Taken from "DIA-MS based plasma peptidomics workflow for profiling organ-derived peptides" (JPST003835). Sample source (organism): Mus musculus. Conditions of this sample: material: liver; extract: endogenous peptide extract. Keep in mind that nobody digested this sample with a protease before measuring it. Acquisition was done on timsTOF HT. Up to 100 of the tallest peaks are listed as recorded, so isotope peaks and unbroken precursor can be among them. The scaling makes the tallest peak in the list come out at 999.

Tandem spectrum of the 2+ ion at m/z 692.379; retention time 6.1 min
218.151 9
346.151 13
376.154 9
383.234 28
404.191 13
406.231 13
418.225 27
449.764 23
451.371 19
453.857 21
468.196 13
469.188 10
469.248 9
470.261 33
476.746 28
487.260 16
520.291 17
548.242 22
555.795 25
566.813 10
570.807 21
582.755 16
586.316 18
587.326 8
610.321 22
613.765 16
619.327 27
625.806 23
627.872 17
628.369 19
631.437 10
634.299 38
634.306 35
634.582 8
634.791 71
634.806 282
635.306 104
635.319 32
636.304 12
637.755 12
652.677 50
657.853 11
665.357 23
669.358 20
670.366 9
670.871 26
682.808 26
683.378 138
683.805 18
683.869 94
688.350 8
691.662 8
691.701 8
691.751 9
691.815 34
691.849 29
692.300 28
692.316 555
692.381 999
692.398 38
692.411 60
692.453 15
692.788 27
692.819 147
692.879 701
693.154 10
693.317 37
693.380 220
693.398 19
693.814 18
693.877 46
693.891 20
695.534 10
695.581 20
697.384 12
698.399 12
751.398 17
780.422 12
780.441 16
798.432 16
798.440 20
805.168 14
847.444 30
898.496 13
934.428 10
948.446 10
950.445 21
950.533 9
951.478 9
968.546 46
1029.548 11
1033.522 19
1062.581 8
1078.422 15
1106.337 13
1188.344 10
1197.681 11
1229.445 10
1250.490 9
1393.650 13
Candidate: EGTKAVTKYTSAK
How sure: high, 99%
Intensity explained: 30% | Bonds covered: 8 of 12 | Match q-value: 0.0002 | Precursor neutral mass: 1382.743 Da | Order not shown by the fragments: E1-G2, T3-K4, K8-Y9, T10-S11
Fragment annotation:
| m/z | ion |
|---|---|
| 218.151 | y2 |
| 406.231 | y4 |
| 469.248 | b5-H2O |
| 487.260 | b5 |
| 586.316 | b6 |
| 610.321 | b12-H2O++ |
| 619.327 | b12++ |
| 669.358 | b7-H2O |
| 670.366 | b7-H2O isotope |
| 683.378 | precursor-H2O++ |
| 683.869 | precursor-NH3++ |
| 692.381 | precursor++ |
| 697.384 | y6 |
| 780.422 | y7-H2O |
| 798.432 | y7 |
| 950.533 | y9-H2O |
| 968.546 | y9 |
| 1197.681 | y11 |